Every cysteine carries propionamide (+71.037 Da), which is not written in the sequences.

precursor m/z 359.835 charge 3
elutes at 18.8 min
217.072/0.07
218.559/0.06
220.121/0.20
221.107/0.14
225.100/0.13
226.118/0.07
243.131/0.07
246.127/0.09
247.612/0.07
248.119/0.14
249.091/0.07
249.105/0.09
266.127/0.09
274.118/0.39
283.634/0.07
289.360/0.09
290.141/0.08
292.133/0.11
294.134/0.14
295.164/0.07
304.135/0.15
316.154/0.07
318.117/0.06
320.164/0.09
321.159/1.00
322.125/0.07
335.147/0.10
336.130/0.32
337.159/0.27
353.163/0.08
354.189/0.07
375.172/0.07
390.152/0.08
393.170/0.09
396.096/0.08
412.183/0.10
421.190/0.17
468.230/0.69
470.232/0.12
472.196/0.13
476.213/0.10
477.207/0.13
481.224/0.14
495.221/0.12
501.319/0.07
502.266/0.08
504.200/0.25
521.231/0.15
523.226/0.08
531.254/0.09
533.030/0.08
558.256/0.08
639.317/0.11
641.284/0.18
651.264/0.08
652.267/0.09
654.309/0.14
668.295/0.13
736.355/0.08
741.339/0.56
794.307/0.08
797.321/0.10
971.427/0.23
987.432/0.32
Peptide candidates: {"AQHSWFCK": 0.95}
Formula: C49H68N14O12S | Calculated mass: 1076.4862 Da | Bonds covered: 4 of 7 | Source protein: PHD finger protein 24 (PHF24, Q9UPV7) | Location: 319-326 | Observed mass: 1076.483 Da | Order not fixed by the main ion series: A1-H3, C7-K8
Peak annotations: 321.159 (y_2+), 468.230 (y_3+), 741.339 (y_5+), 337.159 (b_3+), 421.190 (internal-SWF), 304.135 (y_2-NH3+), 654.309 (y_4+), 495.221 (y_7-NH3++)

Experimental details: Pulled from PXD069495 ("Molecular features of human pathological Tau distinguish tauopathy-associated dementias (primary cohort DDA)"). Sampled organism(s): Homo sapiens. Digest: trypsin. Acquisition instrument: timsTOF Pro.